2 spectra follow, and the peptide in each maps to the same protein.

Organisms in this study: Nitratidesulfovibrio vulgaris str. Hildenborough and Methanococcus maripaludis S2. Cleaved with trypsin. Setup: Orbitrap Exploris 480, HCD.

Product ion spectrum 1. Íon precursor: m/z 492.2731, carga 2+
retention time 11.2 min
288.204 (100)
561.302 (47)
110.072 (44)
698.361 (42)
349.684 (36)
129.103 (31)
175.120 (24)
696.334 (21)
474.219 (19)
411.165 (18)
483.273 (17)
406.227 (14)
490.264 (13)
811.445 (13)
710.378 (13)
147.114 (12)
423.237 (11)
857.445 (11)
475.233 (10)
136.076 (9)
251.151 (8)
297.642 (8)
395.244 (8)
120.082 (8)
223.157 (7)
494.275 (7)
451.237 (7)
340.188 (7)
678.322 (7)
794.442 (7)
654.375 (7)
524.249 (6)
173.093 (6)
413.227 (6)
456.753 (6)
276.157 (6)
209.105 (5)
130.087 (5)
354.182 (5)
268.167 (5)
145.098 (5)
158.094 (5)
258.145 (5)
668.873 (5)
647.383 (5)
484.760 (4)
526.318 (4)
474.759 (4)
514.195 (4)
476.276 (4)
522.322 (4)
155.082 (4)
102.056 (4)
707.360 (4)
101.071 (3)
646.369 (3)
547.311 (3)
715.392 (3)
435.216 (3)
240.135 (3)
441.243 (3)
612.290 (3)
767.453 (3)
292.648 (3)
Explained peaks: {"y1": 175.120, "y2": 288.204, "y4": 490.264, "y5": 561.302, "y6": 698.361, "y6++": 349.684, "y7": 811.445, "y7++": 406.227, "y8++": 456.753, "b2": 173.093, "b4": 423.237, "b5": 494.275, "b7": 696.334, "y1-NH3": 158.094, "b2-H2O": 155.082, "b3-H2O": 268.167, "b7-H2O": 678.322, "a2": 145.098, "a4": 395.244, "HA internal": 209.105, "LH-CO internal": 223.157, "LH internal": 251.151, "HASD internal": 411.165, "imm. H": 110.072}
Candidate: ATLHASDIR
P(correct): 99%

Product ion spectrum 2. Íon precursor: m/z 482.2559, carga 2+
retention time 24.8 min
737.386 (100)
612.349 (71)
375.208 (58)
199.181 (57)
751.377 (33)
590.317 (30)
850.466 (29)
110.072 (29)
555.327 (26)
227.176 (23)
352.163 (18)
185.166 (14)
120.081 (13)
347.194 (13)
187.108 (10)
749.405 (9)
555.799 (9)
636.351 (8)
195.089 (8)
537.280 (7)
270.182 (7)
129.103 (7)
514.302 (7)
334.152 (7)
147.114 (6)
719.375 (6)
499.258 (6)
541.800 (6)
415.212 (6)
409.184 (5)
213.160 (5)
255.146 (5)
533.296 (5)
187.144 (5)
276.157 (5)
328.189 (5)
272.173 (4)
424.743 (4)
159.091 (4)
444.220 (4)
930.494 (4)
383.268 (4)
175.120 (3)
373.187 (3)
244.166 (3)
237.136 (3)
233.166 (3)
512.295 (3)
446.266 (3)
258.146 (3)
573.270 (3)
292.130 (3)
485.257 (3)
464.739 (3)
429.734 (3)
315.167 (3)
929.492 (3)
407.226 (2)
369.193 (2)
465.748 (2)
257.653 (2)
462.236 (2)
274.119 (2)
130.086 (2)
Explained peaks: {"y1": 175.120, "y2": 272.173, "y5": 555.327, "y6": 612.349, "y7": 749.405, "y7++": 375.208, "y8++": 424.743, "b3": 352.163, "b4": 409.184, "y2-NH3": 255.146, "b3-H2O": 334.152, "a2": 187.108, "imm. H": 110.072}
Candidate: DVHGPSVPR
P(correct): 99%

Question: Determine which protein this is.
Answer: Iron-sulfur cluster carrier protein (DVU_2109, Q72A88, Nitratidesulfovibrio vulgaris).

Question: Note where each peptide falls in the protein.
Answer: DVHGPSVPR (113-121), ATLHASDIR (321-329).

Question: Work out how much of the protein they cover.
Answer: The peptides include 18 of the 487 residues of the protein (4%).